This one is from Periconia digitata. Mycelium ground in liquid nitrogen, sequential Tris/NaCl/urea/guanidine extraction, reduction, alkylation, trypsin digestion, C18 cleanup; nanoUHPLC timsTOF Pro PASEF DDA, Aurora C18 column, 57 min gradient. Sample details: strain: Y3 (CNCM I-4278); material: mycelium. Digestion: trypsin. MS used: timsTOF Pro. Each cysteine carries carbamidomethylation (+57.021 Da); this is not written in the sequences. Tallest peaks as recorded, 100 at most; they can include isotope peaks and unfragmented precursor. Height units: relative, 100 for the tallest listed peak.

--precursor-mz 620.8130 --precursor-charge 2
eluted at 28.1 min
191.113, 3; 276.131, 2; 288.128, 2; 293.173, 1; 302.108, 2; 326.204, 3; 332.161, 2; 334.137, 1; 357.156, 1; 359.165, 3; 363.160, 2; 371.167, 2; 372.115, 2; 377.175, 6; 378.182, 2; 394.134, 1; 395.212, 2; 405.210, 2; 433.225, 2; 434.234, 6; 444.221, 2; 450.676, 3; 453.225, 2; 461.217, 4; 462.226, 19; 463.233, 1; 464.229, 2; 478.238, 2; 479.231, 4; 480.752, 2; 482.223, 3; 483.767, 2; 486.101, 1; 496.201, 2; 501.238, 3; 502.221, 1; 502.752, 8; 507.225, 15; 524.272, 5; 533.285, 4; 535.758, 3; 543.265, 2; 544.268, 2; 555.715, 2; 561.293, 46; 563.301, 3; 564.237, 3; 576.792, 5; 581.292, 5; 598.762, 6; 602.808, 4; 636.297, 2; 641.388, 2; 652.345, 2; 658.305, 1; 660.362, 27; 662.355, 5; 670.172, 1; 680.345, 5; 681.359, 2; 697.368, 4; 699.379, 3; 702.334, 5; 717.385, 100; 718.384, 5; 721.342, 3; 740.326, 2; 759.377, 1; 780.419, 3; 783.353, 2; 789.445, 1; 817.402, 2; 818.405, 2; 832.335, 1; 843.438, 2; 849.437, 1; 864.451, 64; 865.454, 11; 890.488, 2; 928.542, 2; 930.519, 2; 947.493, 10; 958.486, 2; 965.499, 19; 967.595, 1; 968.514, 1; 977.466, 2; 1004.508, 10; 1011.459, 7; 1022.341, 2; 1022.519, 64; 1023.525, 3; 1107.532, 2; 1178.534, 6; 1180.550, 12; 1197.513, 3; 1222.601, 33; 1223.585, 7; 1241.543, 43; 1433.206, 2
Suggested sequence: AFGTFGVVSEAR, 0.99
Modifications: none
Elemental formula: C56H85N15O17
Calculated mass: 1239.6248 Da
Precursor error: -10.7 ppm
Explained intensity: 60%
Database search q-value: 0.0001
Source protein: RRM domain-containing protein (PDIGIT_LOCUS5729, A0A9W4UC89)
Location: 196-207
Organism: Periconia digitata
Observed mass: 1239.611 Da
Specificity: one end was not made by the enzyme
Peaks accounted for:
- 462.226: y4
- 561.293: y5
- 660.362: y6
- 717.385: y7
- 864.451: y8
- 965.499: y9
- 1022.519: y10
- 276.131: b3
- 377.175: b4
- 680.345: b7
- 444.221: y4-18
- 699.379: y7-18
- 947.493: y9-18
- 1004.508: y10-18
- 502.752: y10-18^2+
- 576.792: y11-17^2+
- 359.165: b4-18
- 977.466: b10-18
- 191.113: a2
- 652.345: a7
- 405.210: internal TFGV
- 378.182: b4 13C
- 463.233: y4 13C
- 718.384: y7 13C
- 865.454: y8 13C
- 1023.525: y10 13C